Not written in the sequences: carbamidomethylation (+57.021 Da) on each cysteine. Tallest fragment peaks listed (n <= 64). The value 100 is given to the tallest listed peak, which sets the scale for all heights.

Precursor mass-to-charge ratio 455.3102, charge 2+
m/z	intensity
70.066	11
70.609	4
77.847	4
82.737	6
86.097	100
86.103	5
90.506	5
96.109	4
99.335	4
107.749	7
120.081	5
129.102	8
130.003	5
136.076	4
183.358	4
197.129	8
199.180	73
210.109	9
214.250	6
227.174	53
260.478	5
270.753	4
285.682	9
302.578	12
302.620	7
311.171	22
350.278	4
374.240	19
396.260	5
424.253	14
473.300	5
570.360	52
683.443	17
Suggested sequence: LLIPVNLK - 95%
Calculated monoisotopic mass: 908.6059 Da; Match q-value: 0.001; Protein: ATP citrate synthase (ASPBRDRAFT_113999, A0A1L9V0K1); Species: Aspergillus brasiliensis; Neutral mass: 908.606 Da
Fragment matches: immonium P = 70.07 | immonium L/I = 86.10 | y1-18 = 129.10 | int PV = 197.13 | a2 = 199.18 | b2 = 227.17 | y5^2 = 285.68 | int PVN = 311.17 | y3 = 374.24 | int IPVN = 424.25 | y4 = 473.30 | y5 = 570.36 | y6 = 683.44

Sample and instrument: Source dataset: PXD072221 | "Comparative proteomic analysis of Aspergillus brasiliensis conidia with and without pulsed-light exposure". The sample was obtained from Aspergillus brasiliensis CBS 101740. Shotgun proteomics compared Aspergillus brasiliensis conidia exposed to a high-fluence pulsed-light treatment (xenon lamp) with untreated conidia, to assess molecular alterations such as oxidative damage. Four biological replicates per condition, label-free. Experimental condition: strain: CBS 101740; material: conidia; treatment: untreated control; dose: 0 J/cm2. Proteolysis was carried out with trypsin. Instrument for these spectra: Q Exactive HF.